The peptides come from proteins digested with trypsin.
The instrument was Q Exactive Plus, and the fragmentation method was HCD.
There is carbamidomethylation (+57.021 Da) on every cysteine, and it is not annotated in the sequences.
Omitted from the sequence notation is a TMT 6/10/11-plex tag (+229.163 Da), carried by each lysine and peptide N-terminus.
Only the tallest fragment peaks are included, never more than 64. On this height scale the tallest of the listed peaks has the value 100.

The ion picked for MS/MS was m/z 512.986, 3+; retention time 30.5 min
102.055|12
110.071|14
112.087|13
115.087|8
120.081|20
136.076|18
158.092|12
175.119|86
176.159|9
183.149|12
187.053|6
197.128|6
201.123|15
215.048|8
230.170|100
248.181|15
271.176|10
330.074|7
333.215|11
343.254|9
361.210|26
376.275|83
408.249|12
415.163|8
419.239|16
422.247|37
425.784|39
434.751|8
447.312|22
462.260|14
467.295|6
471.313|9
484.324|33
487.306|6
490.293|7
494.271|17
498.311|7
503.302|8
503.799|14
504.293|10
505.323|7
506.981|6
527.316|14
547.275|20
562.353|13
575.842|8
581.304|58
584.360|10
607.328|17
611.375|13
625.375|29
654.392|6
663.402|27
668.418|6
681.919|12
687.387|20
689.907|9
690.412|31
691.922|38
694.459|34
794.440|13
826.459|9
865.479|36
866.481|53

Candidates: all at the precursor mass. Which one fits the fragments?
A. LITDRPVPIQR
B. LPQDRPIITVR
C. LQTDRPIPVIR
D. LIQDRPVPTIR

Selected: C, LQTDRPIPVIR. Matches among the b and y ions: 3 for A, 3 for B, 12 for C and 4 for D.

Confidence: firm, 99%
Peak identities: {"112.087": "imm. R-NH3", "158.092": "y1-NH3", "175.119": "y1", "230.170": "intact tag", "271.176": "y2-NH3", "343.254": "b1", "422.247": "b5++", "425.784": "y7++", "462.260": "b6-NH3++", "467.295": "y4-NH3", "471.313": "b2", "484.324": "y4", "506.981": "p-H2O+++", "527.316": "b7++", "575.842": "b8++", "625.375": "b9++", "681.919": "b10++", "687.387": "b4", "694.459": "y6", "826.459": "b5-NH3"}